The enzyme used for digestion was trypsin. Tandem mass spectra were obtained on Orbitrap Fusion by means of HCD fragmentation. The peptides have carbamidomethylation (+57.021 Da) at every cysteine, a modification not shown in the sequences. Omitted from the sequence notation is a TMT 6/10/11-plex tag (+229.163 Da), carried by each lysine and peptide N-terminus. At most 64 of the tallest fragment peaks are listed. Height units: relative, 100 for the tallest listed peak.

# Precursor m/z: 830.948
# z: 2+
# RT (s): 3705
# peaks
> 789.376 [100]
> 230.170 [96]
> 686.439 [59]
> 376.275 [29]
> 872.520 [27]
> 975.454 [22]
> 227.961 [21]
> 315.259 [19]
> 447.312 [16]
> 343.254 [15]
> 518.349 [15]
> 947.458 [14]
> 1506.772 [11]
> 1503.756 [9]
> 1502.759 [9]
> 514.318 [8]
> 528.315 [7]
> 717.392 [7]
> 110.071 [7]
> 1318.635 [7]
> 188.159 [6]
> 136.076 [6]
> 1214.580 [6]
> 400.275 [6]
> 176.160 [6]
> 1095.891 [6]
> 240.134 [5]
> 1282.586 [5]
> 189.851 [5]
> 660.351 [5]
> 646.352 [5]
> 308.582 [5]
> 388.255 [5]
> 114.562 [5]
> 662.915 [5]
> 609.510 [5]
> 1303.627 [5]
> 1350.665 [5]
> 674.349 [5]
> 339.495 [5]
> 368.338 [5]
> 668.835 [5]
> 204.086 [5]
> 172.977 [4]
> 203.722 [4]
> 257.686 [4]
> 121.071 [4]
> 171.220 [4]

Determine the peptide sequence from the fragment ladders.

The precursor appears at m/z 830.948 with charge 2+; its neutral mass is 1659.881 Da.

With water plus a proton (19.018) as the starting point, the y ladder from the C-terminus reads:
y1 376.275: +357.257 = K(+229.16)
y2 447.312: +71.037 = A
y3 518.349: +71.037 = A
y5 686.439: +168.090 = a gap that fits A + P (order open)
y6 872.520: +186.081 = W
y(n) 1318.635: +446.115 = unidentified residues
Mass difference, last y ion to MH+: 342.25 = L/I with the terminal +229.16

The b ions, taken from the N-terminus, build up from a proton (1.007):
b1 343.254: +342.247 = L/I with the terminal +229.16
b2 400.275: +57.021 = G
b3 514.318: +114.043 = N
b4 674.349: +160.031 = C(+57.02)
b5 789.376: +115.027 = D
b6 975.454: +186.078 = W
b(n) 1214.580: +239.126 = unidentified residues
MH+ minus water minus the last b ion: 428.30 = a gap that fits A + K(+229.16) (order open)

These steps get as far as LGNCDW(168.090 Da)AAK, leaving the gaps open. Read L as L or I.

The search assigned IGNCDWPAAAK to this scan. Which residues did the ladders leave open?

168.090 = PA (calculated 168.090)
Whole peptide: calculated 1659.881 Da, measured 1659.881.

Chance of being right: 0.99
Assigned peaks: {"376.275": "y(1)", "447.312": "y(2)", "518.349": "y(3)", "686.439": "y(5)", "872.520": "y(6)", "1318.635": "y(10)", "343.254": "b(1)", "400.275": "b(2)", "514.318": "b(3)", "674.349": "b(4)", "789.376": "b(5)", "975.454": "b(6)", "1214.580": "b(9)", "315.259": "a(1)", "646.352": "a(4)", "947.458": "a(6)", "240.134": "internal-PAA", "230.170": "cleaved tag"}